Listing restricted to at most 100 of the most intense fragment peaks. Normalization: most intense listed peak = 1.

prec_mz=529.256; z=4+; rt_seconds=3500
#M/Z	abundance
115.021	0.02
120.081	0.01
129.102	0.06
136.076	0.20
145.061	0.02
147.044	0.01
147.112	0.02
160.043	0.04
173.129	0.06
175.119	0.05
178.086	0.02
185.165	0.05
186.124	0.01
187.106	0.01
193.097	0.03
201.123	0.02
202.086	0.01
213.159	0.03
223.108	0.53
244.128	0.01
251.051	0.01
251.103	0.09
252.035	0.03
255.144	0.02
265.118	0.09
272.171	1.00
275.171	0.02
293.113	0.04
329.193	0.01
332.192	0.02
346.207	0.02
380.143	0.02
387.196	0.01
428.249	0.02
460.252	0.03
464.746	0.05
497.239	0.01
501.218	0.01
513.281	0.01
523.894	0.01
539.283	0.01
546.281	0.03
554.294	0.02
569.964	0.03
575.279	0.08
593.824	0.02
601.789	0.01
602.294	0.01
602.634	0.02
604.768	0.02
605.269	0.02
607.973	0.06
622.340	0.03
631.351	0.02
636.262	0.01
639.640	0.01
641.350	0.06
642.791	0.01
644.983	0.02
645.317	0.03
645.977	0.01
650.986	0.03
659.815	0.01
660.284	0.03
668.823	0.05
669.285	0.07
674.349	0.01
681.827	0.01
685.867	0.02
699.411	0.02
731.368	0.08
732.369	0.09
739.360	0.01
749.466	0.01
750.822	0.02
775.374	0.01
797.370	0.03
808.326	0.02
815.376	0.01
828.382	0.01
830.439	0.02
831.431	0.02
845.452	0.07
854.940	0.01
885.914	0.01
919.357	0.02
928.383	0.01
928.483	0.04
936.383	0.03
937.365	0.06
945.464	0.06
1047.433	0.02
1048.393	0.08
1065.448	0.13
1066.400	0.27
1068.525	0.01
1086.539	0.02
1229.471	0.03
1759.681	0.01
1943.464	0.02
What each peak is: 136.076 = imm(Y), 265.118 = a2, 731.368 = y8, 575.279 = y6, 607.973 = y17^3+, 129.102 = y1-18, 945.464 = y10, 293.113 = b2, 460.252 = y5, 650.986 = y18^3+, 201.123 = y2-17, 275.171 = y3, 147.112 = y1, 830.439 = y9, 593.824 = y12^2+, 346.207 = y4, 674.349 = y7, 642.791 = b10^2+
Peptide: YENGK[+58.0055]YDIKDVGVDNAGAK
Confidence: fair, 65%
Could also be: none of these (speculative, 35%)

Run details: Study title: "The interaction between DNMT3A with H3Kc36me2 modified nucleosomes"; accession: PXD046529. Species sampled: Homo sapiens. Peptides were generated by digestion with trypsin. Acquisition instrument: Orbitrap Fusion Lumos.